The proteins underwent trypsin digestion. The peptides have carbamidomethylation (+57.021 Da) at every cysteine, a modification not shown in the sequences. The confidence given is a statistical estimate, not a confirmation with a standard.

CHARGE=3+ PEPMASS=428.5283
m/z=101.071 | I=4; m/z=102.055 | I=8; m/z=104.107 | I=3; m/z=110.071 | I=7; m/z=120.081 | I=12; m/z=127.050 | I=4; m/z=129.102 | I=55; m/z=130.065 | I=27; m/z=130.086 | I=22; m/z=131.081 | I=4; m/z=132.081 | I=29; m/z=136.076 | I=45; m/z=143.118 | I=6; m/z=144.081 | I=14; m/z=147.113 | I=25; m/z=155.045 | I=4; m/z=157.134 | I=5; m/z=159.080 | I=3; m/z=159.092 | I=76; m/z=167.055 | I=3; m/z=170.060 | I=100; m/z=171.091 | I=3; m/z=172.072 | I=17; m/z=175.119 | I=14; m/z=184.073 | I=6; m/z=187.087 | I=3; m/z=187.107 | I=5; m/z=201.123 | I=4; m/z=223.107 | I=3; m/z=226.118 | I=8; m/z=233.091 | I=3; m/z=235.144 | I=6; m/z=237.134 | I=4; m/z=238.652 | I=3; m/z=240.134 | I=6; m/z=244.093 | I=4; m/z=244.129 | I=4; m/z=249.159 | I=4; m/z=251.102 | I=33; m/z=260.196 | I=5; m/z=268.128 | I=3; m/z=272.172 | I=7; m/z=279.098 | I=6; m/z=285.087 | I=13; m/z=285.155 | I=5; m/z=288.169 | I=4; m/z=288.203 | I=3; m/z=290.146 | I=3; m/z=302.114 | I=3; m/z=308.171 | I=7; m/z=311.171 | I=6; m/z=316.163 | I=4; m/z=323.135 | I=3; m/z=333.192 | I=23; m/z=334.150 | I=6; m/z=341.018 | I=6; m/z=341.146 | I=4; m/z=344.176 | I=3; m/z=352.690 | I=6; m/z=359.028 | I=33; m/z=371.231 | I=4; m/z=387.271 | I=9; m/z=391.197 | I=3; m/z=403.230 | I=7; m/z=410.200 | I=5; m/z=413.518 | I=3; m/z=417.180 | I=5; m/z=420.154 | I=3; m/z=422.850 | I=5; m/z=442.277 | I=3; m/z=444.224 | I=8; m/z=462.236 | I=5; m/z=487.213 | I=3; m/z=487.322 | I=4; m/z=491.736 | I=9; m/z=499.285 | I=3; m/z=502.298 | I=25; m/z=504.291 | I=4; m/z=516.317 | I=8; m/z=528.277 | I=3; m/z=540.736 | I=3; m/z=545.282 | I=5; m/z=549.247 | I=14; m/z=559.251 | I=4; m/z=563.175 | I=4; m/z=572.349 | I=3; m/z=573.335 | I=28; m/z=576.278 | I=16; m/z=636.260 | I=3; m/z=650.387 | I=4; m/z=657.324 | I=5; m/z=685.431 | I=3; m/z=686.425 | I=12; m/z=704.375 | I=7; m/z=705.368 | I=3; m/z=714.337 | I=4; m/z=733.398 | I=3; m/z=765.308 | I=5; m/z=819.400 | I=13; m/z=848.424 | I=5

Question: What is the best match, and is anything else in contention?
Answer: WDYDKNEWK
Confidence: near certain

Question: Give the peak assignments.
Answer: W immonium at 159.092, y1-H2O at 129.102, Y immonium at 136.076, y1 at 147.113, y2 at 333.192, y1-NH3 at 130.086, y4 at 576.278, y8²⁺ at 549.247, y6 at 819.400, y7²⁺ at 491.736, E immonium at 102.055, y3-H2O at 444.224, y5 at 704.375, y5²⁺ at 352.690, y6²⁺ at 410.200, y3 at 462.236, p-NH3³⁺ at 422.850, y2-NH3 at 316.163, y4-NH3 at 559.251, y5-NH3²⁺ at 344.176, y3-NH3²⁺ at 223.107, y8-NH3²⁺ at 540.736, b2 at 302.114, int. DKNE at 487.213

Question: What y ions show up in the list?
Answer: y1, y2, y3, y4, y5, y6, y7 and y8.

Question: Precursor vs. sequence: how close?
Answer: Using the theoretical m/z of 428.5279, one obtains an error of +0.9 ppm.

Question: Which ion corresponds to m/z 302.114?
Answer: That peak, m/z 302.114, is b2: the first 2 residues (WD), charge 1+.

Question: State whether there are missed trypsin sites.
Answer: Yes, 1: after K5.